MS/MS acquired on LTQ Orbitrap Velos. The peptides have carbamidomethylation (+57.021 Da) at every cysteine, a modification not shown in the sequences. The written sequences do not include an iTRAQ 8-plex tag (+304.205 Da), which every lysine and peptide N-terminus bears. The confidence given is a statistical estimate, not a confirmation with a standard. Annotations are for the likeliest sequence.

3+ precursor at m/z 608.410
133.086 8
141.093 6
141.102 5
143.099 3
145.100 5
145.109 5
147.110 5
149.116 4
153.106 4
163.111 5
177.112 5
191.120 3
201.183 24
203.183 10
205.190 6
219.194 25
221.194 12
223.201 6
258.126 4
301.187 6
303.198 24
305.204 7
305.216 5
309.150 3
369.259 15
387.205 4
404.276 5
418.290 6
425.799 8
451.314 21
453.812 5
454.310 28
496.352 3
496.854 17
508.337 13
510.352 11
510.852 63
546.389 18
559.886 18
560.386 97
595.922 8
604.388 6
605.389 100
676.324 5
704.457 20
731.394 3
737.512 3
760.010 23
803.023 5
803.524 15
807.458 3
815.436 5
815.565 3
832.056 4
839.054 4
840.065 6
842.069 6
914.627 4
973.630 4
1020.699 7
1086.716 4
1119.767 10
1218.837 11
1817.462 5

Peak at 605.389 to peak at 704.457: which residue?
A gap of 99.068 fits valine (V), residue mass 99.068.

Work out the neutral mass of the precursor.
M = (m/z − 1.00728) × 3 = 1822.208 Da.

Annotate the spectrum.
ion	m/z
y1	451.314
y2	508.337
y3	605.389
y3++	303.198
y4	704.457
y5	803.524
y7	973.630
y8	1086.716
b1	737.512
b1++	369.259
b2++	425.799
b3++	454.310
b4	1020.699
b4++	510.852
b5	1119.767
b5++	560.386
b6	1218.837
intact tag	305.216

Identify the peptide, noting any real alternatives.
KLGLVVPGK - very strong

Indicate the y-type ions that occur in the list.
y1, y2, y3, y4, y5, y7 and y8.

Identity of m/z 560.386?
m/z: 560.386 | Ion: b5++ | Description: the first 5 residues (KLGLV), charge 2+

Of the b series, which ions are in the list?
b1, b2, b3, b4, b5 and b6.